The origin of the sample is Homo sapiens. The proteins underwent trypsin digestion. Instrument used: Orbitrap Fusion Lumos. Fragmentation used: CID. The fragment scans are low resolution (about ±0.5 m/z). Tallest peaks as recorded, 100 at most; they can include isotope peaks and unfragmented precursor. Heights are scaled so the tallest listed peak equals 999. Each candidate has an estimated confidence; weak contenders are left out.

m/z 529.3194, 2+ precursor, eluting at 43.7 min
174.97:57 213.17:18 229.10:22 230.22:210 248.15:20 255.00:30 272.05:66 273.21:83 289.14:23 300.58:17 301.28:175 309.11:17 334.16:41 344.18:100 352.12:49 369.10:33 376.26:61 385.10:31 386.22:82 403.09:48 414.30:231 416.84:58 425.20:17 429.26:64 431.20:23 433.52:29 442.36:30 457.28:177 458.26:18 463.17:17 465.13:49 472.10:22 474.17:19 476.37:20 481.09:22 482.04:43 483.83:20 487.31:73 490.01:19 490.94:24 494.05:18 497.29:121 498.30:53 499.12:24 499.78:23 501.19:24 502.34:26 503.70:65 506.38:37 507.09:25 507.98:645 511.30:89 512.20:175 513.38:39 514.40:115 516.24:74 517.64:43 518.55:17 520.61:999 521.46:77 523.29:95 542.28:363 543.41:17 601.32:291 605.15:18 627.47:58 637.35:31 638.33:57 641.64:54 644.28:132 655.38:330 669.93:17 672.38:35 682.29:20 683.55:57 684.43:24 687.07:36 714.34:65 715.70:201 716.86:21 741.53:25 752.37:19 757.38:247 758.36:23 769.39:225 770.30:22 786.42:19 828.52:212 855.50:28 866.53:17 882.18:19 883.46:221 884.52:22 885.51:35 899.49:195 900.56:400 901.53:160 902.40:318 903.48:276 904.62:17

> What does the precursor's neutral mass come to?
1056.624 Da, i.e. (m/z − 1.00728) × 2.

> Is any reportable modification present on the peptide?
Yes: a TMT 6/10/11-plex tag on the N-terminus.

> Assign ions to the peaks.
174.97 -> y1 +R; 289.14 -> y2 +N; 403.09 -> y3 +N; 516.24 -> y4 +L; 644.28 -> y5 +Q; 757.38 -> y6 +L; 301.28 -> b1 +(tmt)-A; 414.30 -> b2 +L; 542.28 -> b3 +Q; 655.38 -> b4 +L; 769.39 -> b5 +N; 883.46 -> b6 +N; 272.05 -> y2-NH3; 385.10 -> y3-H2O; 637.35 -> b4-H2O; 638.33 -> b4-NH3; 273.21 -> a1; 386.22 -> a2; 514.40 -> a3; 855.50 -> a6; 520.61 -> parent-H2O++; 543.41 -> b3 isotope; 758.36 -> y6 isotope; 770.30 -> b5 isotope; 884.52 -> b6 isotope

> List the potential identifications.
(tmt)-ALQLNNR
Certainty: 0.99

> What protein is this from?
Complement C4-A (C4A, P0C0L4), residues 1343 to 1349; the same sequence is also encoded elsewhere (other genes: 1).